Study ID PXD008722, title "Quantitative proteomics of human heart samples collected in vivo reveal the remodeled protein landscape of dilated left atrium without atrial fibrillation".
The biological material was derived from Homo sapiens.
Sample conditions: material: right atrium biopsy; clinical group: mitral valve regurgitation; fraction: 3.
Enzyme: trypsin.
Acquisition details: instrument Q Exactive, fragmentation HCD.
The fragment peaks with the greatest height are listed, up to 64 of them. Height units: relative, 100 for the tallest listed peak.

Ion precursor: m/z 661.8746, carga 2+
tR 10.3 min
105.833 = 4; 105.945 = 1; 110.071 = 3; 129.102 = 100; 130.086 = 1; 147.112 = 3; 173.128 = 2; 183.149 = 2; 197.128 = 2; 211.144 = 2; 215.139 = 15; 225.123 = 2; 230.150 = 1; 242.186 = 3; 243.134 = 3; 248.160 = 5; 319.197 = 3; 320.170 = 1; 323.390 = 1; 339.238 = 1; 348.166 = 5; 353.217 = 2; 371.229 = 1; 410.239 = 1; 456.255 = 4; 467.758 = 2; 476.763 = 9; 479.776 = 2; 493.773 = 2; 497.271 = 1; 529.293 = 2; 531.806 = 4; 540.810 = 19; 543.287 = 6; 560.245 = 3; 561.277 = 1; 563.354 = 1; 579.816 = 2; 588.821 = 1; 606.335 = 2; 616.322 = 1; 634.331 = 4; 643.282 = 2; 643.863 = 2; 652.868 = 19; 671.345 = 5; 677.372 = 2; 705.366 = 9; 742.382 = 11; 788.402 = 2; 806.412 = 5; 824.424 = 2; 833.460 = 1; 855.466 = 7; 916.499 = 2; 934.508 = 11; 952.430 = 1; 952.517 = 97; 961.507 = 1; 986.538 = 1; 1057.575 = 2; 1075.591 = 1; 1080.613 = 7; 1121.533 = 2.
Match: EIKPLAQSHATK (55%); ELKPLAQSHATK (40%)
The I/L forms fit the peaks equally well.
Neutral mass: 1321.735 Da
Annotated peaks under the best match: 147.11 = y1 | 248.16 = y2 | 319.20 = y3 | 456.26 = y4 | 543.29 = y5 | 671.35 = y6 | 742.38 = y7 | 855.47 = y8 | 952.52 = y9 | 476.76 = y9^2 | 1080.61 = y10 | 540.81 = y10^2 | 243.13 = b2 | 371.23 = b3 | 1075.59 = b10 | 588.82 = b11^2 | 129.10 = y1-H2O | 130.09 = y1-NH3 | 230.15 = y2-H2O | 934.51 = y9-H2O | 467.76 = y9-H2O^2 | 531.81 = y10-H2O^2 | 225.12 = b2-H2O | 353.22 = b3-H2O | 563.35 = b5-H2O | 986.54 = b9-H2O | 493.77 = b9-H2O^2 | 1057.58 = b10-H2O | 529.29 = b10-H2O^2 | 579.82 = b11-H2O^2 | 215.14 = a2 | 652.87 = p-H2O^2 | 183.15 = int PL-CO | 211.14 = int PL | 242.19 = int IK | 339.24 = int IKP | 410.24 = int PLAQ | 497.27 = int PLAQS | 634.33 = int PLAQSH | 110.07 = immonium H